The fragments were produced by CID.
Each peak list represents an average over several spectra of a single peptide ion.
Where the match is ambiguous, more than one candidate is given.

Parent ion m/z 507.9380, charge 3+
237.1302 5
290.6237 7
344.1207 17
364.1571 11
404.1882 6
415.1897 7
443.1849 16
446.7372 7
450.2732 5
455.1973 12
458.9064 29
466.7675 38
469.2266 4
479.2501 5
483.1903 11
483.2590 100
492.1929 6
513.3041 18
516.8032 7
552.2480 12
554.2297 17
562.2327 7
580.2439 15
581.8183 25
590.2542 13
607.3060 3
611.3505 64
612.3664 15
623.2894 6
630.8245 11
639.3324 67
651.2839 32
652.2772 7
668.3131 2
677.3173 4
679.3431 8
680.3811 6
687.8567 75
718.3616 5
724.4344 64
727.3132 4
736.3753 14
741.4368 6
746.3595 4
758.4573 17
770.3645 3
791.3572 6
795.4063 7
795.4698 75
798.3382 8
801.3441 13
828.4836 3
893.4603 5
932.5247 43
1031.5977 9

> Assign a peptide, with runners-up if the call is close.
1. FPDMVHALKPNPR (confidence 0.99)

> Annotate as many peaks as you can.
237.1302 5 internal VH
290.6237 7 ?
344.1207 17 internal PDM
364.1571 11 b6(2+)
404.1882 6 ?
415.1897 7 ?
443.1849 16 internal PDMV
446.7372 7 ?
450.2732 5 internal HALK
455.1973 12 ?
458.9064 29 y12(3+)
466.7675 38 y8(2+)
469.2266 4 ?
479.2501 5 ?
483.1903 11 internal DMVH
483.2590 100 y4
492.1929 6 ?
513.3041 18 ?
516.8032 7 ?
552.2480 12 ?
554.2297 17 ?
562.2327 7 ?
580.2439 15 internal PDMVH
581.8183 25 y10(2+)
590.2542 13 b5
607.3060 3 ?
611.3505 64 y5
612.3664 15 ?
623.2894 6 ?
630.8245 11 y11-NH3(2+)
639.3324 67 y11(2+)
651.2839 32 internal PDMVHA
652.2772 7 internal PDMVHA isotope
668.3131 2 ?
677.3173 4 ?
679.3431 8 y12-NH3(2+)
680.3811 6 ?
687.8567 75 y12(2+)
718.3616 5 ?
724.4344 64 y6
727.3132 4 b6
736.3753 14 ?
741.4368 6 ?
746.3595 4 ?
758.4573 17 ?
770.3645 3 ?
791.3572 6 ?
795.4063 7 ?
795.4698 75 y7
798.3382 8 b7
801.3441 13 ?
828.4836 3 ?
893.4603 5 ?
932.5247 43 y8
1031.5977 9 y9